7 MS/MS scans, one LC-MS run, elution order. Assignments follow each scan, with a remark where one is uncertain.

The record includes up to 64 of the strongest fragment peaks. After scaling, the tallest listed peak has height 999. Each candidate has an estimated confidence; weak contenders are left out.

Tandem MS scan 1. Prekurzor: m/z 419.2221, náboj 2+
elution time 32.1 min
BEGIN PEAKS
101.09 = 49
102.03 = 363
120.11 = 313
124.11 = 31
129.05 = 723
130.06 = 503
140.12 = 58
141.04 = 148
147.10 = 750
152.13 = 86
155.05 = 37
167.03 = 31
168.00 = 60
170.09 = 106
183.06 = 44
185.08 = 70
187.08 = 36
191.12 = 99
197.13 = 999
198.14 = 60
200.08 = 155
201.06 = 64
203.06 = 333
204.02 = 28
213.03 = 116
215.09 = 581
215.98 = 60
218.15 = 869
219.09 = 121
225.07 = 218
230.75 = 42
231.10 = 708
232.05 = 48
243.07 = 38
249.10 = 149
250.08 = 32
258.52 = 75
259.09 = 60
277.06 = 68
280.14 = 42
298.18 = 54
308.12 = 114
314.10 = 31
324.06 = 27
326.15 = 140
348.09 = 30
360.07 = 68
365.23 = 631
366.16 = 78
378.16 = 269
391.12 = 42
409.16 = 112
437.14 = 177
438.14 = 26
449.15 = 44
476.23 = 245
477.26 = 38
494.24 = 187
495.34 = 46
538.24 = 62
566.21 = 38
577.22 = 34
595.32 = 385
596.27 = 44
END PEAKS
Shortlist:
* ELTEFAK: fairly high
Modified residues: none; Mass error: +2.0 ppm; Explained intensity: 51%; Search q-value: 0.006; Precursor neutral mass: 836.430 Da
Assigned peaks:
BEGIN PEAKS
101.09 = 49 none
102.03 = 363 a(1)+
120.11 = 313 imm. F
124.11 = 31 none
129.05 = 723 y(1)-H2O+
130.06 = 503 none
140.12 = 58 none
141.04 = 148 none
147.10 = 750 y(1)+
152.13 = 86 none
155.05 = 37 none
167.03 = 31 none
168.00 = 60 none
170.09 = 106 none
183.06 = 44 none
185.08 = 70 none
187.08 = 36 none
191.12 = 99 none
197.13 = 999 none
198.14 = 60 none
200.08 = 155 y(2)-H2O+
201.06 = 64 none
203.06 = 333 none
204.02 = 28 none
213.03 = 116 none
215.09 = 581 a(2)+
215.98 = 60 none
218.15 = 869 y(2)+
219.09 = 121 none
225.07 = 218 b(2)-H2O+
230.75 = 42 none
231.10 = 708 none
232.05 = 48 none
243.07 = 38 b(2)+
249.10 = 149 none
250.08 = 32 none
258.52 = 75 none
259.09 = 60 none
277.06 = 68 none
280.14 = 42 none
298.18 = 54 none
308.12 = 114 none
314.10 = 31 none
324.06 = 27 none
326.15 = 140 b(3)-H2O+
348.09 = 30 none
360.07 = 68 none
365.23 = 631 y(3)+
366.16 = 78 y(3)+ iso1
378.16 = 269 none
391.12 = 42 none
409.16 = 112 none
437.14 = 177 none
438.14 = 26 none
449.15 = 44 none
476.23 = 245 y(4)-H2O+
477.26 = 38 none
494.24 = 187 y(4)+
495.34 = 46 y(4)+ iso1
538.24 = 62 none
566.21 = 38 none
577.22 = 34 none
595.32 = 385 y(5)+
596.27 = 44 y(5)+ iso1
END PEAKS

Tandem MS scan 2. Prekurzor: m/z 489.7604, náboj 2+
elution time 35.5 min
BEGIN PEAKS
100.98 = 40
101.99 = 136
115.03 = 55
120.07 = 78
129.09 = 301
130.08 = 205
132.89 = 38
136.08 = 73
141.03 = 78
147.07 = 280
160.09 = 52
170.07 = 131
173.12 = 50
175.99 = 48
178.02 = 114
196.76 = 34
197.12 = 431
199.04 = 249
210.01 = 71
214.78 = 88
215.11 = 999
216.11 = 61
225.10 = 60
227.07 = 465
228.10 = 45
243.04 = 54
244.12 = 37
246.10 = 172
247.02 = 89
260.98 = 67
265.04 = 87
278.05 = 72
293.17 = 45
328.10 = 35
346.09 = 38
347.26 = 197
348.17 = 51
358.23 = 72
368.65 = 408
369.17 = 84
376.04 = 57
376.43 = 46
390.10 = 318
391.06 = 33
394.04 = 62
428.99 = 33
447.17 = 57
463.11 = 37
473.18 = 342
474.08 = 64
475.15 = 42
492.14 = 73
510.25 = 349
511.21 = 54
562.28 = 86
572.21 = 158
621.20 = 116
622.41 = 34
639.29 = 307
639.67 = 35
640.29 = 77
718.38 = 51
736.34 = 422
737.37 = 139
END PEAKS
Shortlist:
* ELPEYTVK: fairly high
Modified residues: none; Mass error: -0.7 ppm; Explained intensity: 47%; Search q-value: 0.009; Precursor neutral mass: 977.506 Da
Assigned peaks:
BEGIN PEAKS
100.98 = 40 none
101.99 = 136 a(1)+
115.03 = 55 none
120.07 = 78 none
129.09 = 301 y(1)-H2O+
130.08 = 205 none
132.89 = 38 none
136.08 = 73 imm. Y
141.03 = 78 none
147.07 = 280 y(1)+
160.09 = 52 none
170.07 = 131 none
173.12 = 50 none
175.99 = 48 none
178.02 = 114 none
196.76 = 34 none
197.12 = 431 none
199.04 = 249 none
210.01 = 71 none
214.78 = 88 none
215.11 = 999 a(2)+
216.11 = 61 none
225.10 = 60 b(2)-H2O+
227.07 = 465 none
228.10 = 45 none
243.04 = 54 b(2)+
244.12 = 37 none
246.10 = 172 y(2)+
247.02 = 89 none
260.98 = 67 none
265.04 = 87 none
278.05 = 72 none
293.17 = 45 none
328.10 = 35 none
346.09 = 38 none
347.26 = 197 y(3)+
348.17 = 51 none
358.23 = 72 none
368.65 = 408 y(6)++
369.17 = 84 none
376.04 = 57 none
376.43 = 46 none
390.10 = 318 none
391.06 = 33 none
394.04 = 62 none
428.99 = 33 none
447.17 = 57 none
463.11 = 37 none
473.18 = 342 none
474.08 = 64 none
475.15 = 42 none
492.14 = 73 none
510.25 = 349 y(4)+
511.21 = 54 y(4)+ iso1
562.28 = 86 none
572.21 = 158 none
621.20 = 116 y(5)-H2O+
622.41 = 34 none
639.29 = 307 y(5)+
639.67 = 35 none
640.29 = 77 none
718.38 = 51 y(6)-H2O+
736.34 = 422 y(6)+
737.37 = 139 y(6)+ iso1
END PEAKS

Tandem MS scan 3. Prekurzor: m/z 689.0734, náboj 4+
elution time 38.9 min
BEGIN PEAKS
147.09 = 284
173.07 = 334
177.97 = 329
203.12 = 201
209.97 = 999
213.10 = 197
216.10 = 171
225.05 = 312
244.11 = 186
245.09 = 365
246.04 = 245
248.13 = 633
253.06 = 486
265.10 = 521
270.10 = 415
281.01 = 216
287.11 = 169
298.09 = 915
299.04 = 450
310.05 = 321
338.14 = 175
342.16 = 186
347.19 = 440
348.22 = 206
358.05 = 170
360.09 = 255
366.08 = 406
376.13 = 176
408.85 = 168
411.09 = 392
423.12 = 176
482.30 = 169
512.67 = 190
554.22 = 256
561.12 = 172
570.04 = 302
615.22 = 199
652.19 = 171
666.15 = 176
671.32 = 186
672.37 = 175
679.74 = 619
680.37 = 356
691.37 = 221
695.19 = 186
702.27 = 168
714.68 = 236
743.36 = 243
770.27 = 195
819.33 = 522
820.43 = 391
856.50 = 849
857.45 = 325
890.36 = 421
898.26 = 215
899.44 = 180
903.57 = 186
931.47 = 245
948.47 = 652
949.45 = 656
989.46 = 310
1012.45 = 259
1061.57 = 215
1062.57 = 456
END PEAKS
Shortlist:
* EYTVTEPEQHGTAPSHVHTYQWR: fairly high
Modified residues: none; Mass error: +0.5 ppm; Explained intensity: 16%; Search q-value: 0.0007; Precursor neutral mass: 2752.264 Da
Assigned peaks:
BEGIN PEAKS
147.09 = 284 none
173.07 = 334 none
177.97 = 329 none
203.12 = 201 none
209.97 = 999 none
213.10 = 197 none
216.10 = 171 none
225.05 = 312 none
244.11 = 186 none
245.09 = 365 none
246.04 = 245 none
248.13 = 633 none
253.06 = 486 none
265.10 = 521 a(2)+
270.10 = 415 none
281.01 = 216 none
287.11 = 169 none
298.09 = 915 none
299.04 = 450 none
310.05 = 321 none
338.14 = 175 none
342.16 = 186 none
347.19 = 440 none
348.22 = 206 none
358.05 = 170 none
360.09 = 255 none
366.08 = 406 a(3)+
376.13 = 176 b(3)-H2O+
408.85 = 168 none
411.09 = 392 none
423.12 = 176 none
482.30 = 169 none
512.67 = 190 none
554.22 = 256 none
561.12 = 172 none
570.04 = 302 none
615.22 = 199 none
652.19 = 171 y(4)+
666.15 = 176 none
671.32 = 186 none
672.37 = 175 none
679.74 = 619 none
680.37 = 356 none
691.37 = 221 y(11)++
695.19 = 186 none
702.27 = 168 none
714.68 = 236 none
743.36 = 243 none
770.27 = 195 y(13)++
819.33 = 522 none
820.43 = 391 none
856.50 = 849 none
857.45 = 325 none
890.36 = 421 y(6)+
898.26 = 215 none
899.44 = 180 none
903.57 = 186 none
931.47 = 245 b(8)-H2O+
948.47 = 652 none
949.45 = 656 b(8)+
989.46 = 310 y(7)+
1012.45 = 259 none
1061.57 = 215 none
1062.57 = 456 none
END PEAKS

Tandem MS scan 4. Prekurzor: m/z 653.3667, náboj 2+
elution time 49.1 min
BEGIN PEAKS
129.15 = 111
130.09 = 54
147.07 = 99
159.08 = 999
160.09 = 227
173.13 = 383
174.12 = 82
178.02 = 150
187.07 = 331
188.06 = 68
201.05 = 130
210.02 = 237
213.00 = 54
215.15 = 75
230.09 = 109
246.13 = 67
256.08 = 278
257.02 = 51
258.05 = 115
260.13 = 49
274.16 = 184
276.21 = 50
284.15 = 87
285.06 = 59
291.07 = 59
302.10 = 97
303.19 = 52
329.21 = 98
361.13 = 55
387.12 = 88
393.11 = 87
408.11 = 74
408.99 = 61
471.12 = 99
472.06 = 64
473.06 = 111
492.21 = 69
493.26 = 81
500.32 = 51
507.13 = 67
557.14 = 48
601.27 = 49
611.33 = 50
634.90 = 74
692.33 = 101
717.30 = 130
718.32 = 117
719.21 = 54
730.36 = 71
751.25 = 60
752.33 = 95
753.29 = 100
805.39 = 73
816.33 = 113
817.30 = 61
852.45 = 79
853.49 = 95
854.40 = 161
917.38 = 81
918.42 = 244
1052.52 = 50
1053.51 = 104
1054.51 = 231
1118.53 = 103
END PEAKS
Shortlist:
* SVSLSLTEVSGVK: high
Modified residues: none; Mass error: +0.1 ppm; Explained intensity: 27%; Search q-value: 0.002; Precursor neutral mass: 1304.719 Da
Assigned peaks:
BEGIN PEAKS
129.15 = 111 y(1)-H2O+
130.09 = 54 none
147.07 = 99 y(1)+
159.08 = 999 a(2)+
160.09 = 227 none
173.13 = 383 none
174.12 = 82 none
178.02 = 150 none
187.07 = 331 b(2)+
188.06 = 68 none
201.05 = 130 none
210.02 = 237 none
213.00 = 54 none
215.15 = 75 none
230.09 = 109 none
246.13 = 67 none
256.08 = 278 b(3)-H2O+
257.02 = 51 none
258.05 = 115 none
260.13 = 49 none
274.16 = 184 b(3)+
276.21 = 50 none
284.15 = 87 none
285.06 = 59 none
291.07 = 59 none
302.10 = 97 none
303.19 = 52 none
329.21 = 98 none
361.13 = 55 none
387.12 = 88 b(4)+
393.11 = 87 none
408.11 = 74 none
408.99 = 61 none
471.12 = 99 none
472.06 = 64 none
473.06 = 111 none
492.21 = 69 none
493.26 = 81 none
500.32 = 51 none
507.13 = 67 none
557.14 = 48 none
601.27 = 49 none
611.33 = 50 none
634.90 = 74 none
692.33 = 101 none
717.30 = 130 none
718.32 = 117 none
719.21 = 54 none
730.36 = 71 none
751.25 = 60 none
752.33 = 95 none
753.29 = 100 none
805.39 = 73 none
816.33 = 113 none
817.30 = 61 none
852.45 = 79 none
853.49 = 95 none
854.40 = 161 none
917.38 = 81 none
918.42 = 244 none
1052.52 = 50 none
1053.51 = 104 none
1054.51 = 231 none
1118.53 = 103 none
END PEAKS

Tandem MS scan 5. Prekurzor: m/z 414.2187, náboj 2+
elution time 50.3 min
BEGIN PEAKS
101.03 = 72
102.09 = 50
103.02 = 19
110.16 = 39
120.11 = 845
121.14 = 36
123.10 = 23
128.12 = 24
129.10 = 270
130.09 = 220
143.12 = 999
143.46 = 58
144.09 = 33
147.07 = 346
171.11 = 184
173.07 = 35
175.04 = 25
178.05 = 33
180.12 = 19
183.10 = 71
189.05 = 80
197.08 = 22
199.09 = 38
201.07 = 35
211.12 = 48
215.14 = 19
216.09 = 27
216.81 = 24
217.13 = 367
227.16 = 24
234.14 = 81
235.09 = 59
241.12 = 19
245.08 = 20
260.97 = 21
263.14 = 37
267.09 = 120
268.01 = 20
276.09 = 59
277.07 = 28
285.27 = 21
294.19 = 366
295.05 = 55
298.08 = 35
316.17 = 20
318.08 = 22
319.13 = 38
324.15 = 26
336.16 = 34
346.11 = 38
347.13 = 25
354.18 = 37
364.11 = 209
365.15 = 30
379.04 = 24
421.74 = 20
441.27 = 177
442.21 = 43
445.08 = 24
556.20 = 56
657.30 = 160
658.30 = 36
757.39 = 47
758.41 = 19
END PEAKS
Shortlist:
* AVTDFFK: fairly high
Modified residues: none; Mass error: +0.4 ppm; Explained intensity: 57%; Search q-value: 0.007; Precursor neutral mass: 826.423 Da
Assigned peaks:
BEGIN PEAKS
101.03 = 72 none
102.09 = 50 none
103.02 = 19 none
110.16 = 39 none
120.11 = 845 imm. F
121.14 = 36 none
123.10 = 23 none
128.12 = 24 none
129.10 = 270 y(1)-H2O+
130.09 = 220 none
143.12 = 999 a(2)+
143.46 = 58 none
144.09 = 33 none
147.07 = 346 y(1)+
171.11 = 184 b(2)+
173.07 = 35 none
175.04 = 25 none
178.05 = 33 none
180.12 = 19 none
183.10 = 71 none
189.05 = 80 none
197.08 = 22 none
199.09 = 38 none
201.07 = 35 none
211.12 = 48 none
215.14 = 19 none
216.09 = 27 none
216.81 = 24 none
217.13 = 367 none
227.16 = 24 none
234.14 = 81 none
235.09 = 59 none
241.12 = 19 none
245.08 = 20 none
260.97 = 21 none
263.14 = 37 none
267.09 = 120 none
268.01 = 20 none
276.09 = 59 none
277.07 = 28 none
285.27 = 21 none
294.19 = 366 y(2)+
295.05 = 55 none
298.08 = 35 none
316.17 = 20 none
318.08 = 22 none
319.13 = 38 none
324.15 = 26 none
336.16 = 34 none
346.11 = 38 none
347.13 = 25 none
354.18 = 37 none
364.11 = 209 none
365.15 = 30 none
379.04 = 24 none
421.74 = 20 none
441.27 = 177 y(3)+
442.21 = 43 y(3)+ iso1
445.08 = 24 none
556.20 = 56 y(4)+
657.30 = 160 y(5)+
658.30 = 36 y(5)+ iso1
757.39 = 47 none
758.41 = 19 none
END PEAKS

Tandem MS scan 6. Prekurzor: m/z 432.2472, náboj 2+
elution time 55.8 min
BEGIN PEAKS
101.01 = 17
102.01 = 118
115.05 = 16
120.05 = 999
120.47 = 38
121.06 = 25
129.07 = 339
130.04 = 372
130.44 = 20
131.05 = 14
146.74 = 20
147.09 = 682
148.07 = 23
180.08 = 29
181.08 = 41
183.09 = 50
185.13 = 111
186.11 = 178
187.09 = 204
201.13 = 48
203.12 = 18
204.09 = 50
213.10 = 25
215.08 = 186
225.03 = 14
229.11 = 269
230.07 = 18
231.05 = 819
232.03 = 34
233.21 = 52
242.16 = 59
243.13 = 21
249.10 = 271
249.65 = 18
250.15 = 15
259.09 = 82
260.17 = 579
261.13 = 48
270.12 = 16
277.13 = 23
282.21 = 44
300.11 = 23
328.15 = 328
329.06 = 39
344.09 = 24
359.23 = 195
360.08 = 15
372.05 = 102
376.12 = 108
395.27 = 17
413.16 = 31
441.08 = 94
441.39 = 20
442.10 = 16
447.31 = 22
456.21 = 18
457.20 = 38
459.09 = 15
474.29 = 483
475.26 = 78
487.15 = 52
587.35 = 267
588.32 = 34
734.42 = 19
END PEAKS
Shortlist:
* EFLDVIK: high
Modified residues: none; Mass error: -0.2 ppm; Explained intensity: 60%; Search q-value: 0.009; Precursor neutral mass: 862.480 Da
Assigned peaks:
BEGIN PEAKS
101.01 = 17 none
102.01 = 118 a(1)+
115.05 = 16 none
120.05 = 999 imm. F
120.47 = 38 none
121.06 = 25 none
129.07 = 339 y(1)-H2O+
130.04 = 372 y(1)-NH3+
130.44 = 20 none
131.05 = 14 none
146.74 = 20 none
147.09 = 682 y(1)+
148.07 = 23 none
180.08 = 29 none
181.08 = 41 none
183.09 = 50 none
185.13 = 111 none
186.11 = 178 none
187.09 = 204 none
201.13 = 48 none
203.12 = 18 none
204.09 = 50 none
213.10 = 25 none
215.08 = 186 none
225.03 = 14 none
229.11 = 269 none
230.07 = 18 none
231.05 = 819 none
232.03 = 34 none
233.21 = 52 none
242.16 = 59 y(2)-H2O+
243.13 = 21 none
249.10 = 271 a(2)+
249.65 = 18 none
250.15 = 15 none
259.09 = 82 b(2)-H2O+
260.17 = 579 y(2)+
261.13 = 48 none
270.12 = 16 none
277.13 = 23 b(2)+
282.21 = 44 none
300.11 = 23 none
328.15 = 328 none
329.06 = 39 none
344.09 = 24 none
359.23 = 195 y(3)+
360.08 = 15 y(3)+ iso1
372.05 = 102 b(3)-H2O+
376.12 = 108 none
395.27 = 17 none
413.16 = 31 none
441.08 = 94 none
441.39 = 20 none
442.10 = 16 none
447.31 = 22 none
456.21 = 18 none
457.20 = 38 y(4)-NH3+
459.09 = 15 none
474.29 = 483 y(4)+
475.26 = 78 y(4)+ iso1
487.15 = 52 b(4)-H2O+
587.35 = 267 y(5)+
588.32 = 34 y(5)+ iso1
734.42 = 19 none
END PEAKS

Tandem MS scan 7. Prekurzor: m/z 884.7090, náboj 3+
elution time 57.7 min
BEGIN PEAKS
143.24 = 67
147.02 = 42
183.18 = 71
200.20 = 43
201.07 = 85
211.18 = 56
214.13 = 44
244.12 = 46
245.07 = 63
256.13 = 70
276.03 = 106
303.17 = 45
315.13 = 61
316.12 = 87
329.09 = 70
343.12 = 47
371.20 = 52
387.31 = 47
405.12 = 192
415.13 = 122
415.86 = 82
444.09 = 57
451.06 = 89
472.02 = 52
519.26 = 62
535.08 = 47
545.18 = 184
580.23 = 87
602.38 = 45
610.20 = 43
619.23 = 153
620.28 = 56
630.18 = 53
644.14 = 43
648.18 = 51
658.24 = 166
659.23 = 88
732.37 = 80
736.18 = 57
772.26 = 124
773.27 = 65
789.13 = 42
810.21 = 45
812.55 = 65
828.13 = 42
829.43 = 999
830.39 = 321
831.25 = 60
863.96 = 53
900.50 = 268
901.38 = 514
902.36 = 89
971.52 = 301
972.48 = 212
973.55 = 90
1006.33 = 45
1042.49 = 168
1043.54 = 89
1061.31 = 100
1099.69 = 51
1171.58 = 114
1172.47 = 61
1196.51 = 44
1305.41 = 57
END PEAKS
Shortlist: unidentified
Precursor neutral mass: 2651.105 Da

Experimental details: The proteins underwent trypsin digestion. Acquired with HCD fragmentation. Low-resolution MS/MS; allow 0.5 m/z on fragment masses.